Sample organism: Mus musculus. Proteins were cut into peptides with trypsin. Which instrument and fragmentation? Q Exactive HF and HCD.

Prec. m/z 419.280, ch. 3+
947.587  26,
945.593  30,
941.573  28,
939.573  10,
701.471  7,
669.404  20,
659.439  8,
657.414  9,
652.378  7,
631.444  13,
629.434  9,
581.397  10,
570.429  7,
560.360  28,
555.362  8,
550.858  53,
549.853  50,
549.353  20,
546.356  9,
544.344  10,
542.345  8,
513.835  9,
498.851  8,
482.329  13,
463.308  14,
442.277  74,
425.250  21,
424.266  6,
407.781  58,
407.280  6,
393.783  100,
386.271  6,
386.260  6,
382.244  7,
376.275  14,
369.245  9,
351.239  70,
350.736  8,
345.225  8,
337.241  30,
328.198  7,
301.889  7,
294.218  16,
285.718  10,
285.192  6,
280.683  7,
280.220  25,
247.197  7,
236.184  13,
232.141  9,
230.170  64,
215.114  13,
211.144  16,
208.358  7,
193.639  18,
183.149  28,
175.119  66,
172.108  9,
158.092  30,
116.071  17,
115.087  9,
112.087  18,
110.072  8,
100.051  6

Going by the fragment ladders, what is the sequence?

The precursor's neutral mass is 1254.818 Da, given m/z 419.280 and charge 3+.

y ions, from the C-terminus, starting at water plus a proton (19.018):
y1 175.119: +156.101 = R
y2 232.141: +57.022 = G
y3 345.225: +113.084 = L/I
y4 442.277: +97.052 = P
y5 555.362: +113.085 = L/I
y6 669.404: +114.042 = N
From: last y ion; to: whole peptide (MH+); difference: 586.42 = K(+229.16) with the terminal +229.16

Sequence matched: (+229.16)-K(+229.16)NIPLGR (theoretical mass 1254.818 Da). Telling L from I takes more than these masses.

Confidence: confident, 99%
Labelled peaks:
112.087  R-NH3 immonium
158.092  y1-NH3
175.119  y1
215.114  y2-NH3
230.170  whole tag
232.141  y2
294.218  b1²⁺
328.198  y3-NH3
345.225  y3
351.239  b2²⁺
407.781  b3²⁺
424.266  y4-H2O
425.250  y4-NH3
442.277  y4
555.362  y5
652.378  y6-NH3
669.404  y6
701.471  b2